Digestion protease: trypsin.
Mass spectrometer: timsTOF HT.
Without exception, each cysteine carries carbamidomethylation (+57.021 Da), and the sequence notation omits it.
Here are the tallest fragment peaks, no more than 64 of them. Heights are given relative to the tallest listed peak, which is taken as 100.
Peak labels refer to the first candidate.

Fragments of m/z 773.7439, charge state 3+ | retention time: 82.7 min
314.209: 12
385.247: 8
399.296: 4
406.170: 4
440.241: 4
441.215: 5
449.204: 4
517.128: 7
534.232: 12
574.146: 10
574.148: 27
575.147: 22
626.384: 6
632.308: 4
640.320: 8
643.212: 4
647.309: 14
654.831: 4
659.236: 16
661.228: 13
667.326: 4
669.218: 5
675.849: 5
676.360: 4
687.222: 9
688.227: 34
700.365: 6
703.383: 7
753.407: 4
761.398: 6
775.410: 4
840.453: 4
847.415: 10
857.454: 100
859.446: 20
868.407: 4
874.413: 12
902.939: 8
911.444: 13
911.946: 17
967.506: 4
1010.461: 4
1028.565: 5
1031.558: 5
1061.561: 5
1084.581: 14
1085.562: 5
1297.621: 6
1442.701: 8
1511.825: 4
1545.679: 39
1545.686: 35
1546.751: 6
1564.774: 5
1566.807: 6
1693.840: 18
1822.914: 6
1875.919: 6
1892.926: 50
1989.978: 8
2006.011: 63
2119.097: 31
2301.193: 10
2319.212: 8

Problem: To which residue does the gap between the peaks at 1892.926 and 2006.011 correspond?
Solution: Between the peaks lies a gap of 113.085, matching leucine or isoleucine (L/I), for which the residue mass is 113.084.

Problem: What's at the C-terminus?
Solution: Arginine, R.

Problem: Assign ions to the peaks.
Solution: b3 (314.209); y3 (440.241); b6 (626.384); y5 (640.320); y12-17^2 (667.326); y12^2 (675.849); y6 (753.407); y15^2 (847.415); y16-17^2 (902.939); y16^2 (911.444); y16^2 isotope (911.946); y14-18 (1546.751); y14 (1564.774); b15 (1566.807); y15 (1693.840); y17-17 (1875.919); y17 (1892.926); y18 (2006.011); y19 (2119.097); precursor (2319.212)

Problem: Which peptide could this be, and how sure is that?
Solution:
1) SLLLAQEDVGNALNQLAEHQR: confident, 99%

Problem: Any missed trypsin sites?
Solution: Zero missed sites.